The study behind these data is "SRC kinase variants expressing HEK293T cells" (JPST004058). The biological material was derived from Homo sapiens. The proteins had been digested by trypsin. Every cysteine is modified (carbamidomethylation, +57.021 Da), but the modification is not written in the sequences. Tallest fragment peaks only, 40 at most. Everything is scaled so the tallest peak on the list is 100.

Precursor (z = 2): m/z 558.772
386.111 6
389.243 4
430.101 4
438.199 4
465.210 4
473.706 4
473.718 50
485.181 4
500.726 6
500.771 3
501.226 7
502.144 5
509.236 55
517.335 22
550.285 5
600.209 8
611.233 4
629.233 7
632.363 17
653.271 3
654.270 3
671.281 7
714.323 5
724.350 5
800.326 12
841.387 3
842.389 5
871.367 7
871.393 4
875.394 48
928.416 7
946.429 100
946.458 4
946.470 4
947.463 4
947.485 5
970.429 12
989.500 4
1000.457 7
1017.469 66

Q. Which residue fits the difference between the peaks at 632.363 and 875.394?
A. The match is tyrosine (Y) with phosphorylation: gap 243.031, residue mass 243.030.

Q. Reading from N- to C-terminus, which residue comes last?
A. Lysine, symbol K.

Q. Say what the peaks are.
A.
| m/z | ion |
|---|---|
| 389.24 | y3+ |
| 517.34 | y4+ |
| 632.36 | y5+ |
| 875.39 | y6+ |
| 438.20 | y6++ |
| 946.43 | y7+ |
| 473.72 | y7++ |
| 1017.47 | y8+ |
| 509.24 | y8++ |
| 485.18 | b4+ |
| 600.21 | b5+ |
| 841.39 | b7+ |
| 970.43 | b8+ |
| 928.42 | y7-H2O+ |
| 465.21 | y7-NH3++ |
| 500.73 | y8-NH3++ |
| 386.11 | internal AAY[+79.9663] |
| 430.10 | internal AY[+79.9663]D |
| 501.23 | y8-NH3++ iso1 |

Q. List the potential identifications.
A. VAAY[+79.9663]DKLEK
Assignment confidence: almost certain

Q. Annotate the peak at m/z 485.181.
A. The peak at m/z 485.181 is b4+: the first 4 residues (VAAY), charge 1+.

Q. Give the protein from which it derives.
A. Myosin-9 (MYH9, P35579), residues 1405 to 1413.